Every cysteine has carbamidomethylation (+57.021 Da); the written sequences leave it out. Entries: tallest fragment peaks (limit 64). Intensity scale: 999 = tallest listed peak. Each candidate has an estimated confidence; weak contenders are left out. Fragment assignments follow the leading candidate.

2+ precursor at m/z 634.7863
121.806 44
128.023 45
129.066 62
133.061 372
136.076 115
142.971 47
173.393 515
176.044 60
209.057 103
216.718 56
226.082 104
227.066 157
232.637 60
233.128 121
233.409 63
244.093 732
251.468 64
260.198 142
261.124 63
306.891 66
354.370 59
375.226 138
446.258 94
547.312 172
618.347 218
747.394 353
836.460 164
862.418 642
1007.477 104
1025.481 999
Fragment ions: 260.20 y(2) +LK | 375.23 y(3) +D | 446.26 y(4) +A | 547.31 y(5) +T | 618.35 y(6) +A | 747.39 y(7) +E | 862.42 y(8) +D | 1025.48 y(9) +Y | 244.09 b(2) +DQ | 1007.48 y(9)-H2O | 226.08 b(2)-H2O | 227.07 b(2)-NH3 | 136.08 imm Y
Top candidate: DQYDEATADLK
Estimated confidence: confident
Modified residues: none; Precursor mass error: +1.0 ppm; Cleavages seen: 8 of 10; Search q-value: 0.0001; From protein: Anthranilate synthase component 1 (trpE, A0A0D8FUL2); Protein positions: 180-190; Protein's organism: Ferrimicrobium acidiphilum

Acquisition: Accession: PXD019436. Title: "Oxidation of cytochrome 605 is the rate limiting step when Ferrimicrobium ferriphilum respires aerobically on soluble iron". The sample analysed here came from Ferrimicrobium acidiphilum DSM 19497. Recorded for this sample: run type: fraction series; strain: DSM 19497; material: cells; fraction: basic reverse phase fraction 12. The sample was digested using trypsin. Peptides were fragmented with HCD and the spectra were recorded on Orbitrap Fusion.